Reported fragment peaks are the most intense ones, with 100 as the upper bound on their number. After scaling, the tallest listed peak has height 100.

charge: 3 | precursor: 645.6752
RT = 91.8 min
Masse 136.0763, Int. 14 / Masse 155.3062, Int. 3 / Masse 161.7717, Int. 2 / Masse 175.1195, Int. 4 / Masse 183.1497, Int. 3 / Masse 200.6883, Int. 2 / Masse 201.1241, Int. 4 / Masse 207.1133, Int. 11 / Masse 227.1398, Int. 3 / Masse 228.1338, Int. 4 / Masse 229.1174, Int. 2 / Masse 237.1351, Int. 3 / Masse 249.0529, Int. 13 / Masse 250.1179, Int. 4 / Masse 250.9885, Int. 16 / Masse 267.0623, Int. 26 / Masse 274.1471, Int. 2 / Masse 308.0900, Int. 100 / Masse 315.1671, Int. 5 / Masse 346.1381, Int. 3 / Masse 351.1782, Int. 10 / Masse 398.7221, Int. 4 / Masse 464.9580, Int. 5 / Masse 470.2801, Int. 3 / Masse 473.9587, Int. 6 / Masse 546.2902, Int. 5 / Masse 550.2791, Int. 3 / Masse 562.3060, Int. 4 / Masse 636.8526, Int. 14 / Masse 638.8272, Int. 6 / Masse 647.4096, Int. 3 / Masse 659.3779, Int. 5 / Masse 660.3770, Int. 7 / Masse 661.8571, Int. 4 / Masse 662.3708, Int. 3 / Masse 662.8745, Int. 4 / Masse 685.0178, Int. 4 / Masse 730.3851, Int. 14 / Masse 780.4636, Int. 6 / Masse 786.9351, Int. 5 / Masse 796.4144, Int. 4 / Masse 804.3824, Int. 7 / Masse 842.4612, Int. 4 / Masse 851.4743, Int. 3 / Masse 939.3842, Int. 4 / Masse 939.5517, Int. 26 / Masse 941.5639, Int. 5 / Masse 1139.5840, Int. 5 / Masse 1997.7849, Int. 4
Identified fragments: 175.12 y1 | 207.11 a2 | 346.14 b3-NH3 | 398.72 y6++ | 546.29 y4 | 638.83 b11++ | 659.38 y5 | 661.86 y11++ | 730.39 y12++ | 786.94 y13++ | 1139.58 b10
Possible peptides:
1. SFQIHVDQALHLLEER 0.90
Mods: none | Formula: C86H135N25O26 | Mass error: +1.4 ppm | Intensity explained: 16% | Backbone bonds with an ion: 7 of 15 | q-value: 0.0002 | From protein: Putative vitellogenin-2 (A0A4D5RIF2) | Location: 251-266 | Taxon: Ixodes scapularis | Measured neutral mass: 1934.004 Da

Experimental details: Sample details: organism: Ixodes scapularis; material: saliva. Enzymatic digestion was performed using trypsin. Run on Q Exactive.